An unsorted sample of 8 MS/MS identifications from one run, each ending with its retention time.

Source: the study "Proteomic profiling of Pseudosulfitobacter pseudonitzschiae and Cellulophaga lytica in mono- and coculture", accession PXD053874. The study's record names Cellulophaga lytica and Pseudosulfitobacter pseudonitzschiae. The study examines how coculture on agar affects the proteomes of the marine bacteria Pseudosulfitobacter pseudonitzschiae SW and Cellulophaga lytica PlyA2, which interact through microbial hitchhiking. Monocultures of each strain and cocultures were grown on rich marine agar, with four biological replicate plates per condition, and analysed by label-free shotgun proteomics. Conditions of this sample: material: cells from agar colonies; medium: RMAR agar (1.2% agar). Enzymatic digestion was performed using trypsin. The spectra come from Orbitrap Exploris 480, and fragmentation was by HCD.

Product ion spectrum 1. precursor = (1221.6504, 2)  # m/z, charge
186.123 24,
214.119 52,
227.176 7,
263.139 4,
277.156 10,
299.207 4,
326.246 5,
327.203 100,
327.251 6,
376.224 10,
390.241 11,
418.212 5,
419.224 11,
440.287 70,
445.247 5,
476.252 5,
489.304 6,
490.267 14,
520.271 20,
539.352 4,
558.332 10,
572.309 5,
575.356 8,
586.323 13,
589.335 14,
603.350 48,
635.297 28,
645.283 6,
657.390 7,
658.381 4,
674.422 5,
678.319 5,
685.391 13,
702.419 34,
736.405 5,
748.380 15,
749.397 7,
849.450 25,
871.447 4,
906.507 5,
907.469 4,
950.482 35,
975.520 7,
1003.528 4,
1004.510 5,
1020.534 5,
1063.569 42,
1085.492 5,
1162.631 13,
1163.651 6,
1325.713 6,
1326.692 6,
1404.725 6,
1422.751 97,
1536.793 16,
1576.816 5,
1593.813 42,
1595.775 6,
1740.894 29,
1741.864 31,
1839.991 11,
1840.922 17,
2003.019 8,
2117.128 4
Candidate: NVILYVFGNPYVLTTIDTSNAK
Assignment confidence: 99%
Matched peaks: 186.123 a2; 214.119 b2; 227.176 int(IL); 263.139 int(YV); 277.156 int(LY); 299.207 a3; 326.246 int(VIL); 327.203 b3; 376.224 int(LYV); 390.241 int(ILY); 418.212 int(VFGN); 419.224 y4; 440.287 b4; 489.304 int(VILY); 520.271 y5; 575.356 a5; 586.323 b5-NH3; 603.350 b5; 635.297 y6; 674.422 a6; 685.391 b6-NH3; 702.419 b6; 748.380 y7; 906.507 b8; 950.482 y9; 1003.528 b9-NH3; 1063.569 y10; 1162.631 y11; 1325.713 y12; 1404.725 y13-H2O; 1422.751 y13; 1536.793 y14; 1593.813 y15; 1740.894 y16; 2003.019 y18
Elution time: 51.2 minutes

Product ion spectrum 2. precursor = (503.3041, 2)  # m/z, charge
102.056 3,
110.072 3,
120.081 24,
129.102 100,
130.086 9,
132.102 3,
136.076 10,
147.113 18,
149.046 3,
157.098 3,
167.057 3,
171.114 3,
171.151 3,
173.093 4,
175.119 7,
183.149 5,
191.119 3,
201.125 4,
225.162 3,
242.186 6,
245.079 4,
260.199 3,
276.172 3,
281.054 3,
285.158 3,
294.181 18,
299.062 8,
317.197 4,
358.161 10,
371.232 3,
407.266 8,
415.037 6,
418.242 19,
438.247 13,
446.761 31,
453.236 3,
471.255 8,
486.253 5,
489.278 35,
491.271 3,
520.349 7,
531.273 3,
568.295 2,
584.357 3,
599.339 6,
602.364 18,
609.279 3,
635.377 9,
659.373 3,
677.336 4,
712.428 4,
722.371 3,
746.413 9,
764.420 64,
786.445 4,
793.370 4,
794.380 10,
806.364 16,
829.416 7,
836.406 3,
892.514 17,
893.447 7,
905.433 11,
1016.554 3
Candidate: LKEDILFK
Assignment confidence: 99%
Matched peaks: 102.056 immonium E; 120.081 immonium F; 129.102 y1-H2O; 130.086 y1-NH3; 147.113 y1; 225.162 b2-NH3; 242.186 b2; 245.079 int(ED); 276.172 y2-H2O; 294.181 y2; 358.161 int(EDI); 371.232 b3; 407.266 y3; 438.247 y7-NH3++; 446.761 y7++; 486.253 b4; 520.349 y4; 599.339 b5; 635.377 y5; 712.428 b6; 746.413 y6-H2O; 764.420 y6; 892.514 y7
Likely also present: AGFSKADEVLATAAR (3+, m/z 502.94): 175.119 y1; 418.242 y4; 489.278 y5; 602.364 y6; 806.364 b8; 905.433 b9
Elution time: 24.9 minutes

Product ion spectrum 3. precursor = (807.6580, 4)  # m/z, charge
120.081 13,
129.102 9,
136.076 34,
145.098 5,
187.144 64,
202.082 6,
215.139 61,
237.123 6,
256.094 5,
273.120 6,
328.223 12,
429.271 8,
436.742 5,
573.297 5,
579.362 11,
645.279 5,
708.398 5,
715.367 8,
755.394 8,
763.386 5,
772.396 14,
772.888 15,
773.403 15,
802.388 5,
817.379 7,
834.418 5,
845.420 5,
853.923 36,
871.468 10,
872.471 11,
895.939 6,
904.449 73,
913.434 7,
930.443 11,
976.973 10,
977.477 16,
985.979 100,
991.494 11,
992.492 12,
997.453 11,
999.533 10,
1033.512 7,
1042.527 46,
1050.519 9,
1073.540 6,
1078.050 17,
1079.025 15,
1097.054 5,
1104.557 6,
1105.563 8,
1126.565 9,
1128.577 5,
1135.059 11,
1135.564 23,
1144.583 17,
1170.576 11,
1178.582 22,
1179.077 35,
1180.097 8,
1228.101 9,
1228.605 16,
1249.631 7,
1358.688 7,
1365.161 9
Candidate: TLLTAGSEVSNALYTYNAETEKYEYRLK
Assignment confidence: 99%
Matched peaks: 129.102 y1-H2O; 136.076 immonium Y; 187.144 a2; 202.082 int(SN); 215.139 b2; 273.120 int(SNA); 328.223 b3; 429.271 b4; 579.362 y4; 708.398 y5; 715.367 y11++; 755.394 b8-H2O; 763.386 y12-H2O++; 772.396 y12++; 773.403 b8; 853.923 y13++; 871.468 y6; 872.471 b9; 895.939 y14-NH3++; 904.449 y14++; 976.973 y15-H2O++; 977.477 y15-H2O++ iso1; 985.979 y15++; 1033.512 y16-H2O++; 1042.527 y16++; 1073.540 b11; 1078.050 y17++; 1126.565 b12-H2O; 1135.059 y18++; 1135.564 y18++ iso1; 1144.583 b12; 1170.576 b22-NH3++; 1178.582 y19++; 1179.077 b22++; 1228.101 y20++; 1228.605 y20++ iso1; 1358.688 y10
Elution time: 39.6 minutes

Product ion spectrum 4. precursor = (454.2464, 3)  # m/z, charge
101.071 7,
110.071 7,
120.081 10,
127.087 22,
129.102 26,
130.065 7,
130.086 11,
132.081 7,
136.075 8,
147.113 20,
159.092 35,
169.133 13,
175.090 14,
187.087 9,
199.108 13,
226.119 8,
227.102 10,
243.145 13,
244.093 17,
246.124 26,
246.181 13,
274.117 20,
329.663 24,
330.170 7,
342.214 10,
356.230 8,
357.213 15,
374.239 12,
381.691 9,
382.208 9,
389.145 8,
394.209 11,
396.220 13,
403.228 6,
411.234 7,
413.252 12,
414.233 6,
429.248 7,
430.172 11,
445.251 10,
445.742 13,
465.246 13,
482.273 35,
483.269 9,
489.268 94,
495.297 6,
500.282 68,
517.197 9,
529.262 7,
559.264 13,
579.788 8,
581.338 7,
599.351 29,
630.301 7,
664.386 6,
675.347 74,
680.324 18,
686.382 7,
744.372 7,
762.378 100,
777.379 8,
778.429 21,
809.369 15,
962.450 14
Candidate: NKVASVSWDQVK
Assignment confidence: 99%
Matched peaks: 101.071 immonium Q; 129.102 y1-H2O; 130.086 y1-NH3; 147.113 y1; 159.092 immonium W; 226.119 b2-NH3; 243.145 b2; 244.093 int(DQ); 246.124 int(SW-CO); 246.181 y2; 274.117 int(SW); 329.663 y5-NH3++; 342.214 b3; 356.230 y3-H2O; 357.213 y3-NH3; 374.239 y3; 381.691 y6++; 389.145 int(SWD); 396.220 b4-NH3; 413.252 b4; 430.172 int(WDQ); 482.273 b5-H2O; 489.268 y4; 500.282 b5; 581.338 b6-H2O; 599.351 b6; 675.347 y5; 686.382 b7; 744.372 y6-H2O; 762.378 y6
Elution time: 20.6 minutes

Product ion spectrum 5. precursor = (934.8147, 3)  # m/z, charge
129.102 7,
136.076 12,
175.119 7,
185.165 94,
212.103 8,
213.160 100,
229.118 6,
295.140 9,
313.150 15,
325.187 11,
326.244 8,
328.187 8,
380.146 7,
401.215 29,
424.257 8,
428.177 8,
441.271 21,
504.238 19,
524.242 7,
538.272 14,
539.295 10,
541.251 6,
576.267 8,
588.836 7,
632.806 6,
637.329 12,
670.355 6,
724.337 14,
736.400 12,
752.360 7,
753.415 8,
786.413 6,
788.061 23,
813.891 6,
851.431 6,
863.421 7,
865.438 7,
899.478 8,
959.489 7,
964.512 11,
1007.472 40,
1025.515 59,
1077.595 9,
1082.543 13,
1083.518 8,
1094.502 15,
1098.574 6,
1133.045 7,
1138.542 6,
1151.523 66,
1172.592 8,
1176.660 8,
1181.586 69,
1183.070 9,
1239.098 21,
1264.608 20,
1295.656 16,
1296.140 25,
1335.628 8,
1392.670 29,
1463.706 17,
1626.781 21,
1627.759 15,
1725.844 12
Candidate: IVIDPTNPNIVYAGAIGSPWGEHPER
Assignment confidence: 99%
Matched peaks: 136.076 immonium Y; 175.119 y1; 185.165 a2; 212.103 int(NP); 213.160 b2; 229.118 int(ID); 295.140 int(PTN-H2O); 313.150 int(PTN); 325.187 int(PNI); 326.244 b3; 328.187 int(VID); 401.215 y3; 424.257 int(PNIV); 428.177 int(DPTN); 441.271 b4; 504.238 y8++; 538.272 y4; 576.267 y10++; 632.806 y11++; 637.329 int(PTNPNI); 724.337 y6; 753.415 b7; 813.891 y15++; 863.421 y16++; 964.512 b9; 1007.472 y8; 1025.515 y19++; 1077.595 b10; 1082.543 y20++; 1094.502 y9; 1133.045 y21++; 1151.523 y10; 1172.592 y22-H2O++; 1176.660 b11; 1181.586 y22++; 1239.098 y23++; 1264.608 y11; 1392.670 y13; 1463.706 y14; 1626.781 y15; 1725.844 y16
Elution time: 36.8 minutes

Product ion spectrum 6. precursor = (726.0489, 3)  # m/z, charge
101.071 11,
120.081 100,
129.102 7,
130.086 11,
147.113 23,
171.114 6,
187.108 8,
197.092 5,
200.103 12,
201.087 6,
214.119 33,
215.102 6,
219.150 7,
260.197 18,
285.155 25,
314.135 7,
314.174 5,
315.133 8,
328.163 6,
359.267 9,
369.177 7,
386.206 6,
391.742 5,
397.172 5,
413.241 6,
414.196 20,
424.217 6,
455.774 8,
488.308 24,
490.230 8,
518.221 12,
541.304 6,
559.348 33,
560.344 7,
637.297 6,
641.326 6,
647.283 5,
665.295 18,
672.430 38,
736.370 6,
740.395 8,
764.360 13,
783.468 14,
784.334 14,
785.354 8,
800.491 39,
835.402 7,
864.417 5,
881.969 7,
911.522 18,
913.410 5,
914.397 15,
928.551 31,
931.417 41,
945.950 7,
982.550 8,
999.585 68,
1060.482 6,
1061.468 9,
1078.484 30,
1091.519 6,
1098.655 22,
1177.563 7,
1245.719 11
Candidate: VNAEPTDGFFVAQQLAEVIK
Assignment confidence: 99%
Matched peaks: 101.071 immonium Q; 120.081 immonium F; 129.102 y1-H2O; 130.086 y1-NH3; 147.113 y1; 171.114 int(VA); 197.092 b2-NH3; 200.103 int(AQ); 201.087 int(AE); 214.119 b2; 260.197 y2; 285.155 b3; 314.135 int(PTD); 314.174 int(LAE); 315.133 int(NAE); 328.163 int(AQQ); 359.267 y3; 386.206 a4; 391.742 y7-H2O++; 397.172 b4-NH3; 413.241 int(LAEV); 414.196 b4; 455.774 y8-H2O++; 488.308 y4; 518.221 int(PTDGF); 559.348 y5; 665.295 int(PTDGFF); 672.430 y6; 783.468 y7-NH3; 784.334 b8; 800.491 y7; 881.969 y16++; 911.522 y8-NH3; 913.410 b9-H2O; 914.397 b9-NH3; 928.551 y8; 931.417 b9; 982.550 y9-NH3; 999.585 y9; 1060.482 b10-H2O; 1061.468 b10-NH3; 1078.484 b10; 1098.655 y10; 1177.563 b11; 1245.719 y11
Elution time: 49.0 minutes

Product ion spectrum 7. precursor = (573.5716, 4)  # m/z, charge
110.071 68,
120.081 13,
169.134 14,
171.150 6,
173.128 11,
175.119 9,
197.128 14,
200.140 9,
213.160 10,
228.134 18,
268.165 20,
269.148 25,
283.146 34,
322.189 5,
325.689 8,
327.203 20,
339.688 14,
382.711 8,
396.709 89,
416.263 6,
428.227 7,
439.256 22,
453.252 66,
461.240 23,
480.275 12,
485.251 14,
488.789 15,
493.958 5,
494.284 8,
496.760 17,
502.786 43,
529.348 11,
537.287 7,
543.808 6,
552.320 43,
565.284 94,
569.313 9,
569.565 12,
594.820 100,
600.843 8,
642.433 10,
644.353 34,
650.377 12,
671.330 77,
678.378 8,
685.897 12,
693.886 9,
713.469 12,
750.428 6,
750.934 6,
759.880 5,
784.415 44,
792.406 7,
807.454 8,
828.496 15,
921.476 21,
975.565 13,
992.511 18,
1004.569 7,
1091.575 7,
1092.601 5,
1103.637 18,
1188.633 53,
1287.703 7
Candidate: DRVGHINLVVPVAHIWYFR
Assignment confidence: 99%
Matched peaks: 110.071 immonium H; 120.081 immonium F; 169.134 int(VP-CO); 175.119 y1; 197.128 int(VP); 200.140 int(IN-CO); 213.160 int(LV); 228.134 int(IN); 268.165 int(PVA); 283.146 b5++; 322.189 y2; 327.203 int(NLV); 339.688 b6++; 396.709 b7++; 428.227 b4; 453.252 b8++; 461.240 y6++; 485.251 y3; 496.760 y7++; 502.786 b9++; 537.287 a5; 543.808 b10-NH3++; 552.320 b10++; 565.284 b5; 569.313 p-NH3++++; 569.565 p-NH3++++ iso1; 594.820 y9++; 600.843 b11++; 644.353 y10++; 650.377 b12++; 671.330 y4; 685.897 b13++; 693.886 y11++; 750.428 y12++; 750.934 y12++ iso1; 784.415 y5; 792.406 b7; 807.454 y13++; 921.476 y6; 992.511 y7; 1004.569 b9; 1091.575 y8; 1103.637 b10; 1188.633 y9; 1287.703 y10
Likely also present: ATFDALLQIR (2+, m/z 574.33): 416.263 y3; 529.348 y4; 642.433 y5; 713.469 y6; 828.496 y7; 975.565 y8
Elution time: 38.4 minutes

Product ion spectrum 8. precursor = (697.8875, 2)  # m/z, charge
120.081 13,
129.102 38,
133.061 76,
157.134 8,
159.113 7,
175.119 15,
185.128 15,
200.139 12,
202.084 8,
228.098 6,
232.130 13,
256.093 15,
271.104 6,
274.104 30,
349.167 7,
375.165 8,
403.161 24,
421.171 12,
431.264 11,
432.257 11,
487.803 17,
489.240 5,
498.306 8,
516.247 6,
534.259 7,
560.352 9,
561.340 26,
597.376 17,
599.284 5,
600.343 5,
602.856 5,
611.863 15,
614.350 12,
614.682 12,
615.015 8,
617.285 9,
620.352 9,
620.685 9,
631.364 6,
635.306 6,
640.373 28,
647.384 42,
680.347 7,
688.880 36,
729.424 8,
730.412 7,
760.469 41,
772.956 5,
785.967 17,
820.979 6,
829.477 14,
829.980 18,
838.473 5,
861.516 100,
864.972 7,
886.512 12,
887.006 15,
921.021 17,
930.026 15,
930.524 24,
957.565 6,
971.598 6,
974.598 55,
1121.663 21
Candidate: DGTFLTLSKKER
Assignment confidence: 99%
Matched peaks: 120.081 immonium F; 175.119 y1; 256.093 b3-H2O; 274.104 b3; 403.161 b4-H2O; 421.171 b4; 431.264 y7++; 432.257 y3; 487.803 y8++; 516.247 b5-H2O; 534.259 b5; 560.352 y4; 561.340 y9++; 602.856 y10-H2O++; 611.863 y10++; 631.364 y11-H2O++; 635.306 b6; 640.373 y11++; 647.384 y5; 688.880 p-H2O++; 760.469 y6; 861.516 y7; 957.565 y8-NH3; 974.598 y8; 1121.663 y9
Elution time: 20.3 minutes